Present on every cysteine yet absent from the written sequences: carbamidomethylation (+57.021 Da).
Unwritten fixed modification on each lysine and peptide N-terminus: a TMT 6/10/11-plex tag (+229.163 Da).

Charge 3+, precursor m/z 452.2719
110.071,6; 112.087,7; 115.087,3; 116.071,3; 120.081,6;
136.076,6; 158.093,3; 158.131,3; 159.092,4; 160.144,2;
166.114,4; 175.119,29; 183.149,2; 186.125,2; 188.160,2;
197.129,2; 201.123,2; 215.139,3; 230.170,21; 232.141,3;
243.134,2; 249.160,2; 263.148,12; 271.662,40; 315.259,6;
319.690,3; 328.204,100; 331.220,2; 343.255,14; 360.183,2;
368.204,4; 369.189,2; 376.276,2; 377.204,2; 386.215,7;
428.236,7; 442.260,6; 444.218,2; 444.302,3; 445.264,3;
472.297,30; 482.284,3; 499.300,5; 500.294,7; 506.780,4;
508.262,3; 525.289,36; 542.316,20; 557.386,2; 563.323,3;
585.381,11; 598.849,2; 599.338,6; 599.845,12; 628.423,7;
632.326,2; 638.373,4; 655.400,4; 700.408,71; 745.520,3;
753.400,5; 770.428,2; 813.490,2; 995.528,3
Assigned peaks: imm R-NH3 112.087, y1-NH3 158.093, y2²⁺ 166.114, y1 175.119, internal EI-CO 215.139, whole tag 230.170, internal EI 243.134, y4-NH3²⁺ 263.148, y4²⁺ 271.662, a1 315.259, y5-NH3²⁺ 319.690, y5²⁺ 328.204, y2 331.220, b1 343.255, internal PNR 368.204, y6-NH3²⁺ 377.204, y3-NH3 428.236, y7²⁺ 442.260, a2 444.302, y3 445.264, b2 472.297, y8²⁺ 506.780, y4-NH3 525.289, y4 542.316, a3 557.386, b3 585.381, y5-NH3 638.373, y5 655.400, b4 700.408, y6-NH3 753.400, y6 770.428, b5 813.490, y8-NH3 995.528
Likeliest peptide: IEIDIPNRR
Posterior probability: 99%
Modifications: only the fixed ones | Molecular formula: C56[13C]4H104N17[15N]O17 | Calculated monoisotopic mass: 1353.7931 Da | Precursor error: +0.5 ppm | Matched intensity: 80% | Bonds covered: 8 of 8 | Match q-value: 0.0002 | Source protein: Dihydroxy-acid dehydratase (ilvD, Q31QL1) | Species: Synechococcus elongatus | Observed mass: 1353.794 Da

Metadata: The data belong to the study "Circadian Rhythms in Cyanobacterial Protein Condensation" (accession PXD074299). Taxon: Synechococcus elongatus PCC 7942 = FACHB-805. Recorded for this sample: strain: PCC 7942; time: dawn; extract: soluble supernatant fraction. Digest: trypsin. Fragment spectra were generated by HCD and measured on Orbitrap Fusion Lumos.